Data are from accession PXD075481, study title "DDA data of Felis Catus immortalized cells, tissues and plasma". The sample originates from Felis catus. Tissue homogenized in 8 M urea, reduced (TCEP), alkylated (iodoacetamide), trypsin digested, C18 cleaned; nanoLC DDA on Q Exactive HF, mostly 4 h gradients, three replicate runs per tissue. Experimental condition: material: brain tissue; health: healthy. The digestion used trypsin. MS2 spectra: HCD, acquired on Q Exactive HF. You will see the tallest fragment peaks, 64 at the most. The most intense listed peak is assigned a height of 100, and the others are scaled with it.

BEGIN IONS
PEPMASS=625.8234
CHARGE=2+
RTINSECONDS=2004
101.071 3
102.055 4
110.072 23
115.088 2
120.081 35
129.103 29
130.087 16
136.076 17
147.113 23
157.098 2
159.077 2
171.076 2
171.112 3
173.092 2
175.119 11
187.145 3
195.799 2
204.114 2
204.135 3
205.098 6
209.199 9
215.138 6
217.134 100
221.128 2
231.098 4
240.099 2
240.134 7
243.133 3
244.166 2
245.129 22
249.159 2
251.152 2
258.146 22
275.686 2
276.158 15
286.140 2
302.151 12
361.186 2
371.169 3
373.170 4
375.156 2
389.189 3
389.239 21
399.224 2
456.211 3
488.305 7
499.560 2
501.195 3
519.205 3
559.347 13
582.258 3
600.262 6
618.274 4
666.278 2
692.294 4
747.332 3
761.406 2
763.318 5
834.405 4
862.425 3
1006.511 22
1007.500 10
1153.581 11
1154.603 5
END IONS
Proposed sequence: PFGSTSDAVIEK (99%)
Formula: C55H87N13O20
Monoisotopic mass: 1249.6190 Da
Precursor mass error: +10.6 ppm
Share of listed intensity explained: 71%
Cleavages seen: 10 of 11
Precursor neutral mass: 1249.632 Da
Termini: one end was not made by the enzyme
Peak assignments: 217.134 -> a2, 120.081 -> F immonium, 129.103 -> y1-H2O, 147.113 -> y1, 1006.511 -> y10, 245.129 -> b2, 258.146 -> y2-H2O, 389.239 -> y3, 130.087 -> y1-NH3, 276.158 -> y2, 559.347 -> y5, 302.151 -> b3, 1153.581 -> y11, 488.305 -> y4, 205.098 -> int FG, 215.138 -> int IE-CO, 763.318 -> b8, 692.294 -> b7, 373.170 -> int SDAV, 102.055 -> E immonium, 171.112 -> int AV, 243.133 -> int IE, 389.189 -> b4, 371.169 -> b4-H2O, 761.406 -> y7, 286.140 -> int DAV, 361.186 -> a4, 399.224 -> int DAVI